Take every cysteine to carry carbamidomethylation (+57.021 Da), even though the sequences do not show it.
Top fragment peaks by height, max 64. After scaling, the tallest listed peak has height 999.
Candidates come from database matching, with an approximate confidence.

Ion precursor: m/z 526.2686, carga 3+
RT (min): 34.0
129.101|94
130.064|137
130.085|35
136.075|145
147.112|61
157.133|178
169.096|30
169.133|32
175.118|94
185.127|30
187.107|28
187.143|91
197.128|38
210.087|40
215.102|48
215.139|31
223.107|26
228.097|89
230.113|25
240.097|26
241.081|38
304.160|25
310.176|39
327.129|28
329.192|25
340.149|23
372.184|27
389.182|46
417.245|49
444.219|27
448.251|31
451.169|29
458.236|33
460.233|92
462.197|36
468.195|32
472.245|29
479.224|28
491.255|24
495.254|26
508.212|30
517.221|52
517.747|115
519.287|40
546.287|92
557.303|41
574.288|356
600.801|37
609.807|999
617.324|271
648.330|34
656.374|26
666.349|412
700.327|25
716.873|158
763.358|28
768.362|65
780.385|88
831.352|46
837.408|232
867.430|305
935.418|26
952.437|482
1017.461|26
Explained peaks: [(175.118, "y1 +R"), (448.251, "y4 +SVS"), (519.287, "y5 +A"), (648.330, "y6 +E"), (763.358, "y7 +D"), (460.233, "y8++ +R"), (517.747, "y9++ +D"), (574.288, "y10++ +L"), (609.807, "y11++ +A"), (666.349, "y12++ +L"), (716.873, "y13++ +T"), (1017.461, "y9-NH3"), (600.801, "y11-H2O++"), (228.097, "b3-H2O"), (157.133, "internal LA-CO"), (169.096, "internal SV-H2O"), (185.127, "internal LA"), (187.107, "internal SV"), (187.143, "internal TL-CO"), (197.128, "internal TL-H2O"), (215.139, "internal TL")]
Ranked matches: {"GSTLALDRDEASVSR": 0.99}
Theoretical neutral mass: 1575.7853 Da
Precursor error: -0.8 ppm
Matched intensity: 49%
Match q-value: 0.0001
Protein match: NusB/RsmB/TIM44 domain-containing protein (KIW84_073427, A0A9D4VP56)
Position in protein: 62-76
Protein's organism: Pisum sativum
Measured neutral mass: 1575.784 Da

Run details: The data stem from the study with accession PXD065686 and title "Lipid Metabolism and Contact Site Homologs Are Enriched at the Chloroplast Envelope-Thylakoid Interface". The sample originates from Lathyrus oleraceus. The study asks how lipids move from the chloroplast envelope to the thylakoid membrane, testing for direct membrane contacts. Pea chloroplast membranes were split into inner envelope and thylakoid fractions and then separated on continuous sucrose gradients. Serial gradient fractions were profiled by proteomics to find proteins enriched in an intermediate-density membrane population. Conditions of this sample: material: chloroplast membrane fraction; extract: sucrose gradient membrane fraction, in-gel tryptic digest. Digest: trypsin. The mass spectrometer was Orbitrap Eclipse.